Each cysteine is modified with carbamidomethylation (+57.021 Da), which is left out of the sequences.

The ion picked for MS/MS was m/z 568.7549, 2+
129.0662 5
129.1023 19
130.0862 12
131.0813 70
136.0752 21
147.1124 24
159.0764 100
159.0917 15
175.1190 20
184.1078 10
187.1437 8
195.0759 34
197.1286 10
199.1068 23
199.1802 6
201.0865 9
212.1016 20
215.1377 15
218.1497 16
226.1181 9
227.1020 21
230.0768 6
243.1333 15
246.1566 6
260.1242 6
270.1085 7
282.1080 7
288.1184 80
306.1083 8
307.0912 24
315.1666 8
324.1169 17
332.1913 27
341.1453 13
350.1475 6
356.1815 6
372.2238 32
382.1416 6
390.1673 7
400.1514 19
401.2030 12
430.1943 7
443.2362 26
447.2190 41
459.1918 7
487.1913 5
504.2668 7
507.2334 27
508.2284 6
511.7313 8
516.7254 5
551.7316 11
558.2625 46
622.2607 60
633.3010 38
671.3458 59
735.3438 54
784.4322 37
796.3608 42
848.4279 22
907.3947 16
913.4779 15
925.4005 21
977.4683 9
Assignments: y1 = 147.11, y2 = 218.15, y3 = 332.19, y4 = 447.22, y5 = 633.30, y6 = 796.36, y7 = 925.40, y8^2 = 511.73, b2 = 212.10, b3 = 341.15, y1-H2O = 129.10, y1-NH3 = 130.09, y3-NH3 = 315.17, y4-NH3 = 430.19, y6-NH3^2 = 390.17, y7-H2O = 907.39, b2-NH3 = 195.08, b3-NH3 = 324.12, a2 = 184.11, internal WDNA = 487.19, immonium Y = 136.08, immonium W = 159.09
Likeliest peptide: NPEYWDNAK
Confidence: almost certain, 99%
Modifications: none
Elemental formula: C51H69N13O17
Precursor error: +1.6 ppm

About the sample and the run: The protease here was trypsin. Precursors were fragmented using HCD; instrument: Q Exactive.